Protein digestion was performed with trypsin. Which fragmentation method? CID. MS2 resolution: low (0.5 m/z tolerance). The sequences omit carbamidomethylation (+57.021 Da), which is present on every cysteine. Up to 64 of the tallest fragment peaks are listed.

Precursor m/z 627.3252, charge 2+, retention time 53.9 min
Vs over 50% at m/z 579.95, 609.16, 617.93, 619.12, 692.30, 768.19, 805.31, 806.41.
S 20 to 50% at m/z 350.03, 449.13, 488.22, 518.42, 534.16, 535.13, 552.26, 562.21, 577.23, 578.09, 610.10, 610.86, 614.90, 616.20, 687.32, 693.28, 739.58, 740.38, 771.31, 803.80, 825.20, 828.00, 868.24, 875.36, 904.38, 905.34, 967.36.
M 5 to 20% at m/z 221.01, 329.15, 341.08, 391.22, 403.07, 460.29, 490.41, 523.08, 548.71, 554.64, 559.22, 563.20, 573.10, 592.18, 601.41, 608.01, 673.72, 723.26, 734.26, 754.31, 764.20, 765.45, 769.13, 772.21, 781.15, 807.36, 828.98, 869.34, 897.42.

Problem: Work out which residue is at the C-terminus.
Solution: K, that is, lysine.

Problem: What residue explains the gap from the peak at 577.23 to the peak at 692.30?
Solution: The distance between the peaks is 115.07, which fits the residue mass of aspartate (D), 115.03.

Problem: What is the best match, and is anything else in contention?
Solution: {"YGEVIDSVIMK": "99%"}

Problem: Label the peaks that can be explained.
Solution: precursor-H2O++ at 617.93; y7 at 805.31; y7 isotope at 806.41; y6 at 692.30; b4 at 449.13; y8 at 904.38; b3 at 350.03; b5 at 562.21; y8 isotope at 905.34; y5 at 577.23; y6 isotope at 693.28; y5-H2O at 559.22; y3 at 391.22; b2 at 221.01; b7 at 764.20

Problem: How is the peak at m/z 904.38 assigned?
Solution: The peak at m/z 904.38 comes from y8, that is, the last 8 residues (VIDSVIMK), charge 1+.

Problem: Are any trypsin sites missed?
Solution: There are none.

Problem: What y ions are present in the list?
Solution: y3, y5, y6, y7 and y8.

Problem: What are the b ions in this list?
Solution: b2, b3, b4, b5 and b7.